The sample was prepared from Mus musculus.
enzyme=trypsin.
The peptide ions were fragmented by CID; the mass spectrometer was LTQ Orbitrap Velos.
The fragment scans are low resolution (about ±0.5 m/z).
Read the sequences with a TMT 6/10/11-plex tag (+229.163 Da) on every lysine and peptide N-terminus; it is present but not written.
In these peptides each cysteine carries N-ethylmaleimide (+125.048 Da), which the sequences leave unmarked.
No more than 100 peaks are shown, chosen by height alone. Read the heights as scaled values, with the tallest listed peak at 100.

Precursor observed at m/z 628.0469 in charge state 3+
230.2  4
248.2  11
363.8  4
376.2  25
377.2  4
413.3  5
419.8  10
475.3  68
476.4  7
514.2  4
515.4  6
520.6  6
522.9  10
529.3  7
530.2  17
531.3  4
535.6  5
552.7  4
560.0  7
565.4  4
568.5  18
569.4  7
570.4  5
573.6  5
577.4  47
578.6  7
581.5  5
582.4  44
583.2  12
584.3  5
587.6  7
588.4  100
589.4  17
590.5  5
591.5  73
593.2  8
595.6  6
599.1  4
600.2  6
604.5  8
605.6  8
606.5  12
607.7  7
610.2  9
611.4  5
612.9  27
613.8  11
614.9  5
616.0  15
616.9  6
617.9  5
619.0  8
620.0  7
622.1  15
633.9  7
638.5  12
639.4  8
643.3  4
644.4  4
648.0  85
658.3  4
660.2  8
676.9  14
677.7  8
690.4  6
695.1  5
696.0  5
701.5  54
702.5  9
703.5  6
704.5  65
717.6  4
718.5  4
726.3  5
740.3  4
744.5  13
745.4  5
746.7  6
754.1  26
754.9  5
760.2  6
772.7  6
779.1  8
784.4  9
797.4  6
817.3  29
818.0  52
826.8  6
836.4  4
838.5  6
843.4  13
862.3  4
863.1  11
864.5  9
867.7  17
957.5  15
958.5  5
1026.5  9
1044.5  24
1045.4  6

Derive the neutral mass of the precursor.
Applying (m/z − 1.00728) × 3 yields 1881.119 Da.

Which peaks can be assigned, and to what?
y1 (376.2), y2 (475.3), y3 (588.4), y4 (701.5), y5 (838.5), y5++ (419.8), y10++ (676.9), b3 (530.2), b4 (643.3), b5 (744.5), b6 (843.4), b7 (957.5), b8 (1044.5), b8++ (522.9), b9++ (591.5), b10++ (648.0), b11++ (704.5), b12++ (754.1), b5-H2O (726.3), b8-H2O (1026.5), b9-H2O++ (582.4), p-H2O+++ (622.1), y1 13C (377.2), y2 13C (476.4), b3 13C (531.3), y3 13C (589.4), y4 13C (702.5), b5 13C (745.4), b7 13C (958.5), b8 13C (1045.4)

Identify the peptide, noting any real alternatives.
NADLTVNSHLIVK
Estimated probability: 99%